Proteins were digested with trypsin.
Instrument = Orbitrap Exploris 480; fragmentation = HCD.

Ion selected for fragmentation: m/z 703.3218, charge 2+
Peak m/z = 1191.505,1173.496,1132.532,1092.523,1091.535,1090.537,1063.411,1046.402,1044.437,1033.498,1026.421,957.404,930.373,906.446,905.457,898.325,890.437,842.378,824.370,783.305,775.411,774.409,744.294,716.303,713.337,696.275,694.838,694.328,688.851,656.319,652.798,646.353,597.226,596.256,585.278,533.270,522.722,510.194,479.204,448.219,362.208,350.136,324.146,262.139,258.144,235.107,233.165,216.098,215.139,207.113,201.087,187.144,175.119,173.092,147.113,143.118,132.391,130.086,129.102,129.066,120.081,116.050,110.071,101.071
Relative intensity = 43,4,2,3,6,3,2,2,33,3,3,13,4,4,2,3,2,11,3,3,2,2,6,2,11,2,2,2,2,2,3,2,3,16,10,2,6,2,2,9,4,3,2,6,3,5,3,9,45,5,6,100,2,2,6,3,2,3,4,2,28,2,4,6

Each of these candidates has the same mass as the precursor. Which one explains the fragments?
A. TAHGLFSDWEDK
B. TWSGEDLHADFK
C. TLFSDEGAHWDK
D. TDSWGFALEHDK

The peptide is TLFSDEGAHWDK (C).

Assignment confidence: 99%
Peak annotations: 147.11 y1 | 262.14 y2 | 448.22 y3 | 585.28 y4 | 656.32 y5 | 713.34 y6 | 842.38 y7 | 957.40 y8 | 479.20 y8(2+) | 1044.44 y9 | 522.72 y9(2+) | 1191.51 y10 | 596.26 y10(2+) | 652.80 y11(2+) | 215.14 b2 | 362.21 b3 | 129.10 y1-H2O | 130.09 y1-NH3 | 824.37 y7-H2O | 1026.42 y9-H2O | 1173.50 y10-H2O | 187.14 a2 | 101.07 int GA-CO | 129.07 int GA | 207.11 int FS-CO | 235.11 int FS | 324.15 int HW | 350.14 int FSD | 110.07 H immonium | 120.08 F immonium